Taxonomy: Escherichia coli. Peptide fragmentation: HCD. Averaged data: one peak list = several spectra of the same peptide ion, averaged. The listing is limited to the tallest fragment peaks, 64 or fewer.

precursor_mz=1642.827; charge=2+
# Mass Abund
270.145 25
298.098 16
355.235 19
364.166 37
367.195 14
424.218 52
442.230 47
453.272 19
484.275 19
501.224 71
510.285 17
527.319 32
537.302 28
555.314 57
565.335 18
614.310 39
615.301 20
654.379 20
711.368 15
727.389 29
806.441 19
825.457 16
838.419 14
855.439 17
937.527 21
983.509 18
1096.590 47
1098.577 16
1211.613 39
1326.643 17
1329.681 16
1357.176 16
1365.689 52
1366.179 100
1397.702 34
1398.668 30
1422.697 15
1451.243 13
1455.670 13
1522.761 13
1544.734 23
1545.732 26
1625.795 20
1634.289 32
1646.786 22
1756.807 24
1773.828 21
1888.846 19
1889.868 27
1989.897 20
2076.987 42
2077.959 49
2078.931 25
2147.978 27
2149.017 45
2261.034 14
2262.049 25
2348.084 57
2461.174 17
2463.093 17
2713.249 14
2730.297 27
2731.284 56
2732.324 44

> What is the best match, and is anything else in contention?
{"ELAAGLPTAISLASTDQTFADDLQQLLHC[Carbamidomethyl]GK": 0.99}

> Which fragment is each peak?
y3 = 364.166, y4 = 501.224, y5 = 614.310, y6 = 727.389, y7 = 855.439, y8 = 983.509, y9 = 1096.590, y10 = 1211.613, y11 = 1326.643, y12 = 1397.702, y13 = 1544.734, y15 = 1773.828, y16 = 1888.846, y17 = 1989.897, y18 = 2076.987, y19 = 2147.978, y20 = 2261.034, y21 = 2348.084, y22 = 2461.174, y25 = 2730.297, y25++ = 1365.689, b5 = 442.230, b6 = 555.314, b10 = 937.527, y7-NH3 = 838.419, y15-NH3 = 1756.807, y25-NH3 = 2713.249, y25-NH3++ = 1357.176, b4-H2O = 367.195, b5-H2O = 424.218, b6-H2O = 537.302, b9-H2O = 806.441, a6 = 527.319, p-NH3++ = 1634.289, internal-PTA = 270.145, internal-HC[Carbamidomethyl] = 298.098, internal-QLL = 355.235, y25++ M+1 = 1366.179, y13 M+1 = 1545.732, y16 M+1 = 1889.868, y18 M+1 = 2077.959, y18 M+2 = 2078.931, y20 M+1 = 2262.049, y25 M+1 = 2731.284, y25 M+2 = 2732.324

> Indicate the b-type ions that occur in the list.
b5, b6 and b10.

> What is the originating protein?
Glycerol-3-phosphate dehydrogenase [NAD(P)+] (gpsA, P0A6S7), residues 145 to 175.

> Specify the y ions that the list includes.
y3, y4, y5, y6, y7, y8, y9, y10, y11, y12, y13, y15, y16, y17, y18, y19, y20, y21, y22 and y25.

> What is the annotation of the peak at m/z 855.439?
The identity of the m/z 855.439 peak is y7: the last 7 residues (QLLHCGK), charge 1+.